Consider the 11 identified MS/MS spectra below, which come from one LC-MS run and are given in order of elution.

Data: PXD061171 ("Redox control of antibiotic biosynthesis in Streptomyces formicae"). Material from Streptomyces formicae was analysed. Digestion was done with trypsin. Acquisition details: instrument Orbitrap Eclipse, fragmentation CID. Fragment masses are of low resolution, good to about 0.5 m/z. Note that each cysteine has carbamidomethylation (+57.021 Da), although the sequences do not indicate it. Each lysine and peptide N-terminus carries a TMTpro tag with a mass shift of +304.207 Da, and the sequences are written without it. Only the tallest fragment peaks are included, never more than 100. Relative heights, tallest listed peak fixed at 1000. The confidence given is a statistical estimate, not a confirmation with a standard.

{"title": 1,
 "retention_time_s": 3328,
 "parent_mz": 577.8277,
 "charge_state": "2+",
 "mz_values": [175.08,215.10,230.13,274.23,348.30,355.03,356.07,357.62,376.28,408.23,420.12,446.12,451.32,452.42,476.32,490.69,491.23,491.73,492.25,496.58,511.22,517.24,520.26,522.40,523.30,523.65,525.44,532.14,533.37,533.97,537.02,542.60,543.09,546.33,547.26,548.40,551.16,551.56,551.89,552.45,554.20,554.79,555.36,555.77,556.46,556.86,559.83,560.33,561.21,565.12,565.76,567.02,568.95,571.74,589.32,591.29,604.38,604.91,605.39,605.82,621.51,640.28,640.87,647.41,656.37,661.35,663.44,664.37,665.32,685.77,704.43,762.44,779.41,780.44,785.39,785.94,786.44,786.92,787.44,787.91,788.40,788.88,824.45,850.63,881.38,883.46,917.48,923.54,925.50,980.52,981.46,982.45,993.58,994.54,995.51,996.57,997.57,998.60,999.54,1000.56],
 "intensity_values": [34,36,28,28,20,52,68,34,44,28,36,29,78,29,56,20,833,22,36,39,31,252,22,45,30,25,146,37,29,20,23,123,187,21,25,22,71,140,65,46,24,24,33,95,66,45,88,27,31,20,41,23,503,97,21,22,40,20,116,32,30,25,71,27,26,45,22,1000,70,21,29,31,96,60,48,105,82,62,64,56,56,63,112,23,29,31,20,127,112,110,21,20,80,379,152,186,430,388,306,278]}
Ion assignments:
y1	175.08
y6	664.37
y7	779.41
b1	376.28
b2	491.23
b3	604.38
b4	661.35
b5	824.45
b6	923.54
b7	980.52
y2-NH3	215.10
a1	348.30
precursor-H2O++	568.95
y6 isotope	665.32
y7 isotope	780.44
b7 isotope	981.46
Proposed peptides:
1) ADLGYVGR (0.99)
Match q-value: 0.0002 | Observed mass: 1153.641 Da | Order taken from the database: none

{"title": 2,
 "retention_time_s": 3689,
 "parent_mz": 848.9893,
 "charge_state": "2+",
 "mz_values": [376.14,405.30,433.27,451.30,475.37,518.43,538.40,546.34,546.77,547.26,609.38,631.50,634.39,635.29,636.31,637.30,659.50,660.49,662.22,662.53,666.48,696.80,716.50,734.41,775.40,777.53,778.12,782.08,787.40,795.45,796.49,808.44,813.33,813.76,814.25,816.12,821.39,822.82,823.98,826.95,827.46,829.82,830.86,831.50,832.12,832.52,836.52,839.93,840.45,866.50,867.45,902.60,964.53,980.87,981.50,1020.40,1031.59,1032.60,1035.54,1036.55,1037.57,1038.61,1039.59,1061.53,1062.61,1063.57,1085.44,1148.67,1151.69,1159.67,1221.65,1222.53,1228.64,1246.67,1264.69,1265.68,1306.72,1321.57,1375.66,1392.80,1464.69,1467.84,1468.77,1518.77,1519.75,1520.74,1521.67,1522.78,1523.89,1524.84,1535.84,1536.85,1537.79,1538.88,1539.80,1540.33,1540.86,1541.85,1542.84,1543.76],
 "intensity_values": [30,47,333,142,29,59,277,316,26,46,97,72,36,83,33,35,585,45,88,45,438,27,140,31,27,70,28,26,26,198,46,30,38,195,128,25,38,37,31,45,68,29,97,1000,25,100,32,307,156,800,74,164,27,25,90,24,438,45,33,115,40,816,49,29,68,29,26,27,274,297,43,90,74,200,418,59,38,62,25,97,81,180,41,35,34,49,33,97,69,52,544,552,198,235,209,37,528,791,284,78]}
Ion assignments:
y1	451.30
y2	538.40
y3	609.38
y4	666.48
y5	795.45
y6	866.50
y7	981.50
y8	1038.61
y9	1151.69
y10	1264.69
b1	433.27
b2	546.34
b3	659.50
b4	716.50
b5	831.50
b6	902.60
b7	1031.59
b9	1159.67
b10	1246.67
y5-H2O	777.53
y7-NH3	964.53
b10-H2O	1228.64
a1	405.30
a2	518.43
a3	631.50
precursor-H2O++	839.93
b3 isotope	660.49
y5 isotope	796.49
y6 isotope	867.45
b7 isotope	1032.60
y8 isotope	1039.59
y10 isotope	1265.68
Proposed peptides:
1) QLIGDAEGASK (0.99)
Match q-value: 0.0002 | Observed mass: 1695.964 Da | Order taken from the database: none

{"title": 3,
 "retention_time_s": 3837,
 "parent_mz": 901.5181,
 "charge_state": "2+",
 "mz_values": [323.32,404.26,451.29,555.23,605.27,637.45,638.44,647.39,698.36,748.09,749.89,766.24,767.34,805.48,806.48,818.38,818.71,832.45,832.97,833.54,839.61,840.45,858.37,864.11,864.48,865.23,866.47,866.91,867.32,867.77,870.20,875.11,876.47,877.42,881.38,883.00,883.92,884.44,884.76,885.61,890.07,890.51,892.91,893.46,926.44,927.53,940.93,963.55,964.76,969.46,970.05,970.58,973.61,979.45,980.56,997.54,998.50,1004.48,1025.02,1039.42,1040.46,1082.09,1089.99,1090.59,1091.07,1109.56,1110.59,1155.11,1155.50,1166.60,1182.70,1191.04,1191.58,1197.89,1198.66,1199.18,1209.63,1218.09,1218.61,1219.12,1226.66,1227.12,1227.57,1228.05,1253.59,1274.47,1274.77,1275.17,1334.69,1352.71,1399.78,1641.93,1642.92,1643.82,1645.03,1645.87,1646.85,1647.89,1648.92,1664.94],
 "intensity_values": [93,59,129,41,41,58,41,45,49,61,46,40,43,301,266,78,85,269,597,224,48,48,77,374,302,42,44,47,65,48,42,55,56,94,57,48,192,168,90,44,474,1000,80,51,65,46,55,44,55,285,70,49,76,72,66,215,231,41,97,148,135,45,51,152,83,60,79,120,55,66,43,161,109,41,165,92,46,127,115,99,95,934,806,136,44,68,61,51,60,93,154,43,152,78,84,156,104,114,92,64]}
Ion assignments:
y1	451.29
y3	637.45
y5	805.48
y6	876.47
y7	963.55
y8	1110.59
b1	404.26
b3	605.27
b5	839.61
b6	926.44
b7	997.54
b7-H2O	979.45
b11-NH3	1334.69
b6 isotope	927.53
Proposed peptides:
1) VSNSFSAPASVK (0.90)
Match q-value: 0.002 | Observed mass: 1801.022 Da | Order taken from the database: S2-N3, P8-A9, S10-V11

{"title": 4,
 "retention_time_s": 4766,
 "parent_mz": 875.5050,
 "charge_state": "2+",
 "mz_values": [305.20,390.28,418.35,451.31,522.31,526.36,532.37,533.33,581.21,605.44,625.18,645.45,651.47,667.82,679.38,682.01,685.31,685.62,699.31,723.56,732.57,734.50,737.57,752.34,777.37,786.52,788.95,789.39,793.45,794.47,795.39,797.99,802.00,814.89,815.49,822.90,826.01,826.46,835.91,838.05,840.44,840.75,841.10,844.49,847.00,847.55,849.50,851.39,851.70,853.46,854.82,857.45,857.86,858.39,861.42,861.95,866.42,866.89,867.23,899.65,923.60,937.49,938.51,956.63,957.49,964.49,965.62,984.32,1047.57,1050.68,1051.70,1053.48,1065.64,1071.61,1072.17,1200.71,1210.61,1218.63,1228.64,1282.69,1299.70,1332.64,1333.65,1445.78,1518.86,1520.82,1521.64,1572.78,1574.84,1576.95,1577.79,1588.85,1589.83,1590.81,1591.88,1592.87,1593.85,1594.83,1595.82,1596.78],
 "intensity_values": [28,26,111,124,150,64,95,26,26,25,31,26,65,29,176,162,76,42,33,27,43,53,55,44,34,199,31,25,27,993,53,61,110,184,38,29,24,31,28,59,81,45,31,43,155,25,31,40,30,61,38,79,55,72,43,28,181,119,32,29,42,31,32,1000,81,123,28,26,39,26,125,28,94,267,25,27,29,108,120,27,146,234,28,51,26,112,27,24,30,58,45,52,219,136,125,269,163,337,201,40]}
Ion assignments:
y1	451.31
y2	522.31
y3	685.31
y4	786.52
y5	899.65
y6	956.63
y7	1071.61
y8	1218.63
y9	1332.64
b1	418.35
b2	532.37
b3	679.38
b4	794.47
b5	851.39
b6	964.49
b7	1065.64
b8	1228.64
b9	1299.70
y6-H2O	938.51
y7-H2O	1053.48
b4-NH3	777.37
b7-H2O	1047.57
b8-H2O	1210.61
b9-NH3	1282.69
a1	390.28
a3	651.47
precursor-H2O++	866.42
b2 isotope	533.33
b4 isotope	795.39
y6 isotope	957.49
b6 isotope	965.62
y9 isotope	1333.65
Proposed peptides:
1) LNFDGITYAK (0.99)
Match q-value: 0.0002 | Observed mass: 1748.995 Da | Order taken from the database: none

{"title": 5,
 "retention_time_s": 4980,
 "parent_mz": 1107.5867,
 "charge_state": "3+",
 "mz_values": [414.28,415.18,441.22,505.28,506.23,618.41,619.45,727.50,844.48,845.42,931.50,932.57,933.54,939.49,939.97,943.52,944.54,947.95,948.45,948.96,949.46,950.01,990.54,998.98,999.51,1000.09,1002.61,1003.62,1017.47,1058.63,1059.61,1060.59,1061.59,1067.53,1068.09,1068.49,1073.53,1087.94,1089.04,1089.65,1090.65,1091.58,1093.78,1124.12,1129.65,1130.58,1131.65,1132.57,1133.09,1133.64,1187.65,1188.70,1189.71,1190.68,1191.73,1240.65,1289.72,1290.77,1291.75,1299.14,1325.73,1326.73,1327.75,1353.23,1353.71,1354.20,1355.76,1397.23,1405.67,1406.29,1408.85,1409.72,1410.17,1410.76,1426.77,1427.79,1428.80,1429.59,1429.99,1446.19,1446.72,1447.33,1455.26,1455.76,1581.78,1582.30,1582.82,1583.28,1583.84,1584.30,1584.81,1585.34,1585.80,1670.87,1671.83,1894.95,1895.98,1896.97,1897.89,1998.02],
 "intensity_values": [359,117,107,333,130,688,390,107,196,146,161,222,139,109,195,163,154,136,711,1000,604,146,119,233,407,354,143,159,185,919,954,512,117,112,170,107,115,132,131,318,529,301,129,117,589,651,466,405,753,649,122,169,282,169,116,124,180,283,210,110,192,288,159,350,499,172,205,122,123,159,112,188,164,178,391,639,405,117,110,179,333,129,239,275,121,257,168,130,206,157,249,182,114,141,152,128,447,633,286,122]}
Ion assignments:
y4	414.28
y7	727.50
y9	931.50
y10	1002.61
y11	1089.65
y12	1188.70
y13	1289.72
y25++	1189.71
b2	505.28
b3	618.41
b5	844.48
b6	943.52
b7	1058.63
b8	1129.65
b10	1325.73
b19++	1067.53
y20++ or b17++	947.95
y14 or b11	1426.77
y20 or b17	1894.95
y4 isotope	415.18
b2 isotope	506.23
Proposed peptides:
1) AELPEVDAPVTPGAGGEHTVSAGFLTVPAAR (0.99)
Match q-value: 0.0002 | Observed mass: 3319.738 Da | Order taken from the database: A1-E2, P4-E5, P9-V10, T11-H18, G23-F24, L25-V27, P28-R31

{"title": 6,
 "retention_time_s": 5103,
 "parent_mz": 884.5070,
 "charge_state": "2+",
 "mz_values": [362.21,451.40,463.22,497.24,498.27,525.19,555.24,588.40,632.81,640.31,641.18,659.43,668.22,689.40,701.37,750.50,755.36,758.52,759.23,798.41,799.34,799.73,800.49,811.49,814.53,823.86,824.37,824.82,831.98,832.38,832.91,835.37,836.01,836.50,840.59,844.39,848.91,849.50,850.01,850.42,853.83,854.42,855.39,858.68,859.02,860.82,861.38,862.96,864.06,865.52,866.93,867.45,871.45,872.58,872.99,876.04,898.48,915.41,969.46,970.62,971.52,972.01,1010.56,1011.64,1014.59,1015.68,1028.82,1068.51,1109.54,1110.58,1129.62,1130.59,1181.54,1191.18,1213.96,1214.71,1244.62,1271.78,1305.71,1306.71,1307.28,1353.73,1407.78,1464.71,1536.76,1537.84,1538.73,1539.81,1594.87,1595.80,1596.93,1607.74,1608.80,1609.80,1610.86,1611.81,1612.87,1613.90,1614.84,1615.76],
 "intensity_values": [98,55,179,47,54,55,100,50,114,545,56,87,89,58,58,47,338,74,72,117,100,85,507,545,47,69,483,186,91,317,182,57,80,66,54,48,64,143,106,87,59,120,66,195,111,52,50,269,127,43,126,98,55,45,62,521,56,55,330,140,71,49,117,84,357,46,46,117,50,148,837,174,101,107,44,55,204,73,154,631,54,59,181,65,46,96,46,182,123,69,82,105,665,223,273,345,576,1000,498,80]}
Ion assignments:
y4	498.27
y5	555.24
y7	798.41
y9	1010.56
y10	1109.54
y12	1305.71
b1	362.21
b2	463.22
b4	659.43
b5	758.52
b6	871.45
b12	1464.71
y9 isotope	1011.64
Proposed peptides:
1) GTPVVLVGWGPPER (0.90)
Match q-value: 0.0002 | Observed mass: 1766.999 Da | Order taken from the database: P3-V4, G8-W9, E13-R14

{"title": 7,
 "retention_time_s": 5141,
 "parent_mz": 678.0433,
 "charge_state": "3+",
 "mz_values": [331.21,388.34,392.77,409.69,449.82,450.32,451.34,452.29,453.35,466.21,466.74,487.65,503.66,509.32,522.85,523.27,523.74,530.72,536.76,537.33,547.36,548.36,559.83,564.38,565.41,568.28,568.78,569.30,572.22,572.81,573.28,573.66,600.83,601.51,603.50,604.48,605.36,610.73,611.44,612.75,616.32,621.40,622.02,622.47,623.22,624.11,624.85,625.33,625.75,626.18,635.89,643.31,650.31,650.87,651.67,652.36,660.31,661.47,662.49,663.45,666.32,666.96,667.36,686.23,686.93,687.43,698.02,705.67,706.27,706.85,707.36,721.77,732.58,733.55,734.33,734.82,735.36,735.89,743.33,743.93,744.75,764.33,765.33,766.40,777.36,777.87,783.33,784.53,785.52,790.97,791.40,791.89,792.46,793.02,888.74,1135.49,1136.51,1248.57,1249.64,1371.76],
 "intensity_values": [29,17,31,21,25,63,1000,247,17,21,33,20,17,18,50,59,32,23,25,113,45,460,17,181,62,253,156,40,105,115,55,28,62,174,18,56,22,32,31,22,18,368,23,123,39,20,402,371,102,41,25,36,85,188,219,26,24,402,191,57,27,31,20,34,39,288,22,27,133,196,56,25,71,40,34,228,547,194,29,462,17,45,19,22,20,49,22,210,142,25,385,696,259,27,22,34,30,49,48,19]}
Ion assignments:
y1	451.34
y2	564.38
y3	621.40
y4	784.53
y4++	392.77
b3	764.33
b6	1135.49
b6++	568.28
b7	1248.57
b7++	624.85
b8++	706.85
b9++	735.36
b10++	791.89
y2-NH3	547.36
y1 isotope	452.29
y2 isotope	565.41
b3 isotope	765.33
b6 isotope	1136.51
b7 isotope	1249.64
Proposed peptides:
1) CWINQEIYGIK (0.99)
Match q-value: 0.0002 | Observed mass: 2031.108 Da | Order taken from the database: C1-I3, N4-E6

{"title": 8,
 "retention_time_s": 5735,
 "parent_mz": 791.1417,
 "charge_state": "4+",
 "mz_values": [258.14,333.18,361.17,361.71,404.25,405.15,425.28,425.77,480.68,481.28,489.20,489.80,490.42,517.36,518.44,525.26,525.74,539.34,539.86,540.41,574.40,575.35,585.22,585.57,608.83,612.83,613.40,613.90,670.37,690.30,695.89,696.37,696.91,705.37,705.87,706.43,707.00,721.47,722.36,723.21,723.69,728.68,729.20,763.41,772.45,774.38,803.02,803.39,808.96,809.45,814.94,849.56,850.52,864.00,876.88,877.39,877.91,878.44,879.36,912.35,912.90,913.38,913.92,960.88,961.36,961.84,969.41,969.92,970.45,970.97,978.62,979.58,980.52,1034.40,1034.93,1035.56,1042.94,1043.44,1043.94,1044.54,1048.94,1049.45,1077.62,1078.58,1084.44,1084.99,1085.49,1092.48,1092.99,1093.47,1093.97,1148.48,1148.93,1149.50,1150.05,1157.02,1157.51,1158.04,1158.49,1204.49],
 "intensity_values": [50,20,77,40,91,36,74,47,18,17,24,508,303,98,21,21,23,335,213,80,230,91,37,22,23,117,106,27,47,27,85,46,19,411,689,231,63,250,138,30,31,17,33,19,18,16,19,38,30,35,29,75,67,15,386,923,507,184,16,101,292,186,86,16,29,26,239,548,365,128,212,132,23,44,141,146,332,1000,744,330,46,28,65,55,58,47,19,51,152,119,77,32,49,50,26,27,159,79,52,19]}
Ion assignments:
y13++	877.39
y14++	912.90
y15++	969.92
y16++	1043.44
y16+++	695.89
y17++	1092.99
y18++	1157.02
b1	404.25
b2	517.36
b3	574.40
b4	721.47
b5	849.56
b6	978.62
b7	1077.62
b8++	612.83
b15-H2O++	1043.94
b16-H2O++	1093.47
b2 isotope	518.44
b3 isotope	575.35
b4 isotope	722.36
b6 isotope	979.58
b7 isotope	1078.58
Proposed peptides:
1) VIGFQEVFNAPYFCQVQEPEHYR (0.90)
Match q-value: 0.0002 | Observed mass: 3160.538 Da | Order taken from the database: P11-R23

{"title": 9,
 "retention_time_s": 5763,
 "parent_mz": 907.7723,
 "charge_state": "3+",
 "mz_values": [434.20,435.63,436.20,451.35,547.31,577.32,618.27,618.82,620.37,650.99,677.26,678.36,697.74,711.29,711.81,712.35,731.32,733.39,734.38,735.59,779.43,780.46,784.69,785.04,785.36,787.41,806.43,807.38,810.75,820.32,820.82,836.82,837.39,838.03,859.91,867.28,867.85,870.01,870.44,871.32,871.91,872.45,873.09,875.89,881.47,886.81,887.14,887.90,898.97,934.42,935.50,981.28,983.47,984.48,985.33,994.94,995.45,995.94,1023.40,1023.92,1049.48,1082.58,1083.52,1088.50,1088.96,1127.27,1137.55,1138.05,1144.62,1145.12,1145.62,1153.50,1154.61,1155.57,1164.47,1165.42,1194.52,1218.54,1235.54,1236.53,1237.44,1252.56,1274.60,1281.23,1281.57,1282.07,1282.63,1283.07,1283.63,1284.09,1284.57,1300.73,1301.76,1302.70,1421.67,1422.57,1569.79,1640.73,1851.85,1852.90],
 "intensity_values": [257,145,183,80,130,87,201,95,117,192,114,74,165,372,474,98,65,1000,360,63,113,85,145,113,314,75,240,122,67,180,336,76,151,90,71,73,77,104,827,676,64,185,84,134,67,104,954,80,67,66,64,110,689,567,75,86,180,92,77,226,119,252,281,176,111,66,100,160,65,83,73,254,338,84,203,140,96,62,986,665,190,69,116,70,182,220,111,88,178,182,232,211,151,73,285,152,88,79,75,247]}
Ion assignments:
y4	547.31
y6	733.39
y7	870.44
y8	983.47
y9	1082.58
y10	1153.50
y10++	577.32
y11	1300.73
y11++	650.99
y13++	779.43
y14++	837.39
y19++	1144.62
b1	434.20
b2	620.37
b4	806.43
b5	934.42
b6	1049.48
b7	1164.47
b8	1235.54
b9	1421.67
b9++	711.29
b10++	785.04
b11++	820.82
b12++	870.01
b13	1851.85
b14++	995.45
b16++	1088.50
b17++	1137.55
y11-NH3	1283.63
b8-NH3	1218.54
y6 isotope	734.38
b4 isotope	807.38
b7 isotope	1165.42
b8 isotope	1236.53
y11 isotope	1301.76
b9 isotope	1422.57
Proposed peptides:
1) EWGEQDDAWFAVLHGEVLCR (0.99)
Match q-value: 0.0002 | Observed mass: 2720.295 Da | Order taken from the database: G3-E4, G15-E16, L18-R20

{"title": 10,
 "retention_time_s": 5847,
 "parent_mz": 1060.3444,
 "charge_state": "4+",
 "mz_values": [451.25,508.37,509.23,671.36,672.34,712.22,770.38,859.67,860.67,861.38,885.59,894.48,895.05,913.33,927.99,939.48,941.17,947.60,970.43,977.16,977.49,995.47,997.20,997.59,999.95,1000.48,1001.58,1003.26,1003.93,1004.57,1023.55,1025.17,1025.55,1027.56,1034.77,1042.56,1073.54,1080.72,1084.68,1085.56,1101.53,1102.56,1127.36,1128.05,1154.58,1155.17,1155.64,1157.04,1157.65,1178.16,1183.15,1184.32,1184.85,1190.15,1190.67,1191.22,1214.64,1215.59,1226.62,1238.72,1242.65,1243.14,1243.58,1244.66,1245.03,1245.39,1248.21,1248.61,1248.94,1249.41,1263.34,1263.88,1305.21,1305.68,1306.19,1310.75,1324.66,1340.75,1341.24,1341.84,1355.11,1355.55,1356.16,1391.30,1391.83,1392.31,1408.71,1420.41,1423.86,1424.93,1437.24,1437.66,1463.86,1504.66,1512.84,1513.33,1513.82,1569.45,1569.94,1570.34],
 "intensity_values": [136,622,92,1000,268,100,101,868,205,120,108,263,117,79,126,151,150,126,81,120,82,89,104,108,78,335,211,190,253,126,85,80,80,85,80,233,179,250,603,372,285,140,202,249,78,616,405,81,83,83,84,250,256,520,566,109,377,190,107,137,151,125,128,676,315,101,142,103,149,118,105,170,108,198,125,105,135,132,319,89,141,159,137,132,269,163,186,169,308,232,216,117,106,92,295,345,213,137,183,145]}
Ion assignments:
y1	451.25
y2	508.37
y3	671.36
y4	770.38
y5	885.59
y6	1000.48
y7	1101.53
y8	1214.64
y20++	1408.71
b5	859.67
b7	1084.68
b9	1310.75
b10	1423.86
b13++	1034.77
b15++	1155.17
b16++	1248.21
b17++	1305.21
b18++	1341.24
b19++	1391.30
b22++	1513.33
b12++ or y21+++	977.16
y2 isotope	509.23
y3 isotope	672.34
b5 isotope	860.67
y6 isotope	1001.58
b7 isotope	1085.56
y7 isotope	1102.56
y8 isotope	1215.59
b10 isotope	1424.93
Proposed peptides:
1) IVTQLPQPEIPKDQIWNATGSVLTDDVYGK (0.99)
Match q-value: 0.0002 | Observed mass: 4237.348 Da | Order taken from the database: I1-L5, P6-Q7, P8-E9, P11-D13, Q14-I15, G20-V22

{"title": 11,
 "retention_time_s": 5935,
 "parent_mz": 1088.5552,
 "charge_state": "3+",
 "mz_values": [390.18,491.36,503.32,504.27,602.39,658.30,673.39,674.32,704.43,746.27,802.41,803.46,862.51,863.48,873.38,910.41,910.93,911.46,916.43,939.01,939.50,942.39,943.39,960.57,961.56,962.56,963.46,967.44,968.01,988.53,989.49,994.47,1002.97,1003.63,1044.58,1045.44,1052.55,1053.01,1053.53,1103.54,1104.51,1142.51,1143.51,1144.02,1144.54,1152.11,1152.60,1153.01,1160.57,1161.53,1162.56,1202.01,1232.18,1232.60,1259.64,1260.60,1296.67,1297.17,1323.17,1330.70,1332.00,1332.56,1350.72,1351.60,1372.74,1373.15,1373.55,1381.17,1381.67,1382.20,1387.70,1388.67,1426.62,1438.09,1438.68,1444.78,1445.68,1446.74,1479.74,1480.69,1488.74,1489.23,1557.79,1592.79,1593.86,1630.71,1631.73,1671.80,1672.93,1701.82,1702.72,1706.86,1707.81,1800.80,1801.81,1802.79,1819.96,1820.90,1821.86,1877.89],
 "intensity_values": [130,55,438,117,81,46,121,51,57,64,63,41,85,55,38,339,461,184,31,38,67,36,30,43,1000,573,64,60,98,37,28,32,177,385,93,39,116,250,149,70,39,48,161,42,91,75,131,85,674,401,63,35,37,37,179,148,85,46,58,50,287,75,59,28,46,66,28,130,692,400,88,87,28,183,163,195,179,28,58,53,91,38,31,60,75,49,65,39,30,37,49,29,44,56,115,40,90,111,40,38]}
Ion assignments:
y3	390.18
y4	503.32
y5	602.39
y6	673.39
y7	802.41
y9	988.53
y11	1160.57
y12	1259.64
y13	1330.70
y14	1387.70
y15	1444.78
y16	1557.79
y17	1671.80
y22++	1152.11
b1	491.36
b4	704.43
b6	862.51
b7	961.56
b10	1350.72
b11	1479.74
b12	1592.79
b13	1706.86
b14	1819.96
b14++	910.93
b15++	939.01
b17++	1002.97
b18++	1053.01
b24++	1332.00
b25++	1381.67
b26++	1438.09
b27++	1488.74
y11-H2O	1142.51
y11-NH3	1143.51
y4 isotope	504.27
y6 isotope	674.32
y7 isotope	803.46
b6 isotope	863.48
b7 isotope	962.56
y9 isotope	989.49
y11 isotope	1161.53
y12 isotope	1260.60
b10 isotope	1351.60
y14 isotope	1388.67
y15 isotope	1445.68
b11 isotope	1480.69
y17 isotope	1672.93
b14 isotope	1820.90
Proposed peptides:
1) WGGVSAVPYEELNLGGAVGDDAEAVLTNR (0.99)
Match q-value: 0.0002 | Observed mass: 3262.644 Da | Order taken from the database: G2-V4, S5-A6, P8-E10, G19-D20, D21-A22, N28-R29